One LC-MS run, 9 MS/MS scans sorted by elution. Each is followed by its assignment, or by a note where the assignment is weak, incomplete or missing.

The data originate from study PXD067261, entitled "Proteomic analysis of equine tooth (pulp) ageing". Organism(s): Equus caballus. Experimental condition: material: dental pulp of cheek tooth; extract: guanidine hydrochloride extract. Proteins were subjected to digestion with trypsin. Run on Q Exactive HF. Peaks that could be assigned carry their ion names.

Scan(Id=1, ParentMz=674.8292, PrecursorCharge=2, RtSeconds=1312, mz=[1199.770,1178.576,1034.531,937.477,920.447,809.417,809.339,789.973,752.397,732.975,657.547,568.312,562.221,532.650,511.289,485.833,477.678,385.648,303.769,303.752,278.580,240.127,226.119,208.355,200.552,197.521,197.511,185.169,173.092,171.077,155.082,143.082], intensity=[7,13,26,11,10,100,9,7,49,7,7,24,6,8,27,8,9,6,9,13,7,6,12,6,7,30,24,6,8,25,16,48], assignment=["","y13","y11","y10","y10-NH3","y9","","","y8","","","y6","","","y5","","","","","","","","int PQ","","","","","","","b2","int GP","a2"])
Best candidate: GP[+15.9949]SGPQGPSGPP[+15.9949]GPK, leaning, 65%
Precursor neutral mass: 1347.644 Da

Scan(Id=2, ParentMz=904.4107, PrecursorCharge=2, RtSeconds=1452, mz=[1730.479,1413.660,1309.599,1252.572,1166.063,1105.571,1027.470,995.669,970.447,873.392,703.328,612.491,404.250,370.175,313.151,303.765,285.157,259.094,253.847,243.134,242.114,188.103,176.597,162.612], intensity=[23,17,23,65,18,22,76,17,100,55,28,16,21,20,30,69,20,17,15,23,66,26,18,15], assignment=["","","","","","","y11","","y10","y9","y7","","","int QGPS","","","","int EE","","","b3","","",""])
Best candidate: GPSGP[+15.9949]QGPSGPP[+15.9949]GP[+15.9949]AGEEGK, doubtful, 15%; GPSGPQGP[+15.9949]SGPP[+15.9949]GP[+15.9949]AGEEGK, doubtful, 15%
Positional isomers that this scan does not fully resolve.
Precursor neutral mass: 1806.807 Da

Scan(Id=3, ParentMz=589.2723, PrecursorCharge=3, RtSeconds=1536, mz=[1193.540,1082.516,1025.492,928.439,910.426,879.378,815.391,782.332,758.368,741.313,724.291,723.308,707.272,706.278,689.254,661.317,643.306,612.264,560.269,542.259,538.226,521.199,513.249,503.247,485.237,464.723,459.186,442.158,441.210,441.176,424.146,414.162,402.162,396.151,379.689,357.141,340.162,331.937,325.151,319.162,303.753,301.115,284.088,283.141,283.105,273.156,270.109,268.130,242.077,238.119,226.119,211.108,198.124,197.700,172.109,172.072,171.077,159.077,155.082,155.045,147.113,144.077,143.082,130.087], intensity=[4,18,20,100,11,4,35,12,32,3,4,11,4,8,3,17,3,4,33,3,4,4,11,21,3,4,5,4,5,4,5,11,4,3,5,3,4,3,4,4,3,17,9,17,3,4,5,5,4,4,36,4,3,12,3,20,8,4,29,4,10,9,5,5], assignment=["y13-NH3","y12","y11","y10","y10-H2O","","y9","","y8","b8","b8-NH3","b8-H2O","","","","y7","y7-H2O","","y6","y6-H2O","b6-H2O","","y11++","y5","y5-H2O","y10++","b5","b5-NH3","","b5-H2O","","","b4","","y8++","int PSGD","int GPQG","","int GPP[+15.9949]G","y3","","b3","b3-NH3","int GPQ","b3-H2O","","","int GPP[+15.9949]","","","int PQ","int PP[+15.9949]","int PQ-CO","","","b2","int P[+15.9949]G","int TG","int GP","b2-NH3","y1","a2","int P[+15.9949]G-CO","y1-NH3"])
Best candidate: NGETGPQGPP[+15.9949]GPTGPSGDK, fairly confident, 90%
Mass error: +2.0 ppm | Cleavages seen: 14 of 18 | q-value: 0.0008 | Species: Equus caballus | Precursor neutral mass: 1764.795 Da

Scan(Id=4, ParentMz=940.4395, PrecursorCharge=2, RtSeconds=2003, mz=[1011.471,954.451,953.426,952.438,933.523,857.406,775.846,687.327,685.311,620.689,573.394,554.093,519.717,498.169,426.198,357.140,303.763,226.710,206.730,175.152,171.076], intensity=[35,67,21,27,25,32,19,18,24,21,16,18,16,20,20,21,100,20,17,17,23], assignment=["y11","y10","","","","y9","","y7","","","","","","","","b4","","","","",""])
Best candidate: GEP[+15.9949]GP[+15.9949]TGIQGPP[+15.9949]GPAGEEGK, doubtful, 35%
Precursor neutral mass: 1878.864 Da

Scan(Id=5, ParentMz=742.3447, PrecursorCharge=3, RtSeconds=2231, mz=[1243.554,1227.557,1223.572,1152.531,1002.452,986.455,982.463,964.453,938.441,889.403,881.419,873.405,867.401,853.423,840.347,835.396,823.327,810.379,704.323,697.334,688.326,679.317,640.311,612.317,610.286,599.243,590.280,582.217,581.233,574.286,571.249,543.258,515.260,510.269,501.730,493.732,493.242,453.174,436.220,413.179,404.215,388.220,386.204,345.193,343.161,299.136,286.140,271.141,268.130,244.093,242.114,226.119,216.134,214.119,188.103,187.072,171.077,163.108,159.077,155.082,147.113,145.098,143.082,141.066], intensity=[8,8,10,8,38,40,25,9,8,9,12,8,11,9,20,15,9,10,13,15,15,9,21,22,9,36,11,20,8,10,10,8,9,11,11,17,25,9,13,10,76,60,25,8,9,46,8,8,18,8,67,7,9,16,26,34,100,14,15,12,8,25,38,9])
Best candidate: no confident match
Precursor neutral mass: 2224.012 Da

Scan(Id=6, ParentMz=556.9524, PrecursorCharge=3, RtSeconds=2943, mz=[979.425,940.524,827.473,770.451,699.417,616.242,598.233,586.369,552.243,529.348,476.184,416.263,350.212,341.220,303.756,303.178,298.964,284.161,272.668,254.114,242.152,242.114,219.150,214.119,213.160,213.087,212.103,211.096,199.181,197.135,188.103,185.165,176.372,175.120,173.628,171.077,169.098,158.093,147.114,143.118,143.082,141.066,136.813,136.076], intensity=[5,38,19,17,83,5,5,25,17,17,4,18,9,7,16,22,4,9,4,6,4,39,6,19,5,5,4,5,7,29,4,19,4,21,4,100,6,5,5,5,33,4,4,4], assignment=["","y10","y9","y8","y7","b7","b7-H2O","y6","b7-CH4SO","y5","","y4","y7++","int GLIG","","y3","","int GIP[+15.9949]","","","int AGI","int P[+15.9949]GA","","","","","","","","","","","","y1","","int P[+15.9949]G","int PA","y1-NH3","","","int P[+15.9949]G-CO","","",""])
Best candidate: GEM[+15.9949]GPAGIP[+15.9949]GAP[+15.9949]GLIGAR, tentative, 55%; GEMGP[+15.9949]AGIP[+15.9949]GAP[+15.9949]GLIGAR, doubtful, 35%
Positional isomers that this scan does not fully resolve.
Species: Equus caballus | Precursor neutral mass: 1667.835 Da

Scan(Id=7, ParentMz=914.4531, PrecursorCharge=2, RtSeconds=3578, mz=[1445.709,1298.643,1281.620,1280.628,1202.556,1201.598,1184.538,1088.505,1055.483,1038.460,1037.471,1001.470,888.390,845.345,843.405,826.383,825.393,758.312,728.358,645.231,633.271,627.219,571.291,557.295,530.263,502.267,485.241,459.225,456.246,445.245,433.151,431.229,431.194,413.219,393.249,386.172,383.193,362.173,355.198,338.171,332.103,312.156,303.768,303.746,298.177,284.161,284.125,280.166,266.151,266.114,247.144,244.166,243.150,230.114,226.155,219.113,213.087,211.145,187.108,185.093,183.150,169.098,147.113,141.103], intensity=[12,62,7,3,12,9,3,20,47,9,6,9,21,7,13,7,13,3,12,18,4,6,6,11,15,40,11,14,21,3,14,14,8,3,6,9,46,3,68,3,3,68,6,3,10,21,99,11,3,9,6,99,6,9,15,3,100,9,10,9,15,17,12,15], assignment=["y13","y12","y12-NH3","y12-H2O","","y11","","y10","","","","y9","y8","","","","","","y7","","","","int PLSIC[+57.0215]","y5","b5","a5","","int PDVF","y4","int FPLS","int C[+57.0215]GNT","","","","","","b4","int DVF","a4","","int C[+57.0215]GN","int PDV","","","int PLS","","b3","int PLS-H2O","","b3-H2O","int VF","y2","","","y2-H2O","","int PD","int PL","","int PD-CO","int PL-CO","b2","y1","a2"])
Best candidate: APDVFPLSIC[+57.0215]GNTPDPK, leaning, 75%
Precursor neutral mass: 1826.892 Da

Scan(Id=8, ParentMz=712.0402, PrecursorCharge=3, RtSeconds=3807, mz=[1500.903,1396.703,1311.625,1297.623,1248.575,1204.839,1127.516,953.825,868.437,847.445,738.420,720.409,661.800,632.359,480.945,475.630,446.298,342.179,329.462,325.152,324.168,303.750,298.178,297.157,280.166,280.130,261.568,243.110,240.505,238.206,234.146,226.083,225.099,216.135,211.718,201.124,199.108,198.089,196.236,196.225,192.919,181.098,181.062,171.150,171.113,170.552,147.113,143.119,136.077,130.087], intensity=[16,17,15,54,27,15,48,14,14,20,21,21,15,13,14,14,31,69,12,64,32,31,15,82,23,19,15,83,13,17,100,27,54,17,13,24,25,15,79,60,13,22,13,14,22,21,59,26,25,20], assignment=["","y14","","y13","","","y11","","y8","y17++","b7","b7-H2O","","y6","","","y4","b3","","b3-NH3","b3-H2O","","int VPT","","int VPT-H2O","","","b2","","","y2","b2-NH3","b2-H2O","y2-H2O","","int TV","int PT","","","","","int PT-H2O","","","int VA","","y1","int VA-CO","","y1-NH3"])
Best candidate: QNVVPTVVAVGSDVDADVLSK plus a sodium ion in place of a proton (+21.982 Da), site not determined, fairly confident, 90%
Species: Equus caballus | Precursor neutral mass: 2133.099 Da

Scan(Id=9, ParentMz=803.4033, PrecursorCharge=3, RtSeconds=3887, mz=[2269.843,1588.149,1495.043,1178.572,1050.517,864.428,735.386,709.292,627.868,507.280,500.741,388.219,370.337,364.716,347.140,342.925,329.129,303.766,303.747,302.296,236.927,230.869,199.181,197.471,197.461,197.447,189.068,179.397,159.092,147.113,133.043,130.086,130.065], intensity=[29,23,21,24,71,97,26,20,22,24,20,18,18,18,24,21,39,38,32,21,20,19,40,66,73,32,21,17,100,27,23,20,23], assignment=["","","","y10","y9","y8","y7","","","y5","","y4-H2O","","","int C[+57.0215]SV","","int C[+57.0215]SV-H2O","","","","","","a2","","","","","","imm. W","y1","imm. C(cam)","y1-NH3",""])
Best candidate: LLC[+57.0215]SVIGGTEQAQWEDITGTTK picked at isotope +1, fairly confident, 90%
Cleavages seen: 6 of 21 | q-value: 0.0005 | Species: Equus caballus | Precursor neutral mass: 2407.188 Da (M+1 peak)